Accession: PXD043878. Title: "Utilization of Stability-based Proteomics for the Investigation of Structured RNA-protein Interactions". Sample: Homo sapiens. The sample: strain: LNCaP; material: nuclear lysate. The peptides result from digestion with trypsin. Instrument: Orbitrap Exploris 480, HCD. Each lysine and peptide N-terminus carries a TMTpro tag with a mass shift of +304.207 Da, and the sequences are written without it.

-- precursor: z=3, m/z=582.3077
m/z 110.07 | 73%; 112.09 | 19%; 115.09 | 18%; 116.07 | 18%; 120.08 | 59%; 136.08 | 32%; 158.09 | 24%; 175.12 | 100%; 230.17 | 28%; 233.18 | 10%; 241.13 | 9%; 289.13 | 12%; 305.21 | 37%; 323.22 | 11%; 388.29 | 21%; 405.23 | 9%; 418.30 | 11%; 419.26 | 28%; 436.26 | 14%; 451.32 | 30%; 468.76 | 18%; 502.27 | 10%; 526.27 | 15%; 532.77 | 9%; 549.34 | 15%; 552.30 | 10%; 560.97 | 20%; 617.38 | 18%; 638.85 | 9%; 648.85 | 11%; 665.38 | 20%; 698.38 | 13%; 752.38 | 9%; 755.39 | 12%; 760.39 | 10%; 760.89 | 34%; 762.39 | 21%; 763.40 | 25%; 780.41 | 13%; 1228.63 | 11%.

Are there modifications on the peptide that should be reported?
Yes, oxidation on M1.

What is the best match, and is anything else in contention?
M[Oxidation]LEDRDLFVMR - firm

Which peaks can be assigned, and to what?
m/z 175.12: y1
m/z 405.23: y3
m/z 552.30: y4
m/z 665.38: y5
m/z 780.41: y6
m/z 468.76: y7^2+
m/z 526.27: y8^2+
m/z 158.09: y1-NH3
m/z 289.13: y2-NH3
m/z 762.39: y6-H2O
m/z 560.97: parent-CH4SO^3+
m/z 112.09: imm. R-NH3
m/z 120.08: imm. F
m/z 305.21: whole tag

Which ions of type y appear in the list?
y1, y3, y4, y5, y6, y7 and y8.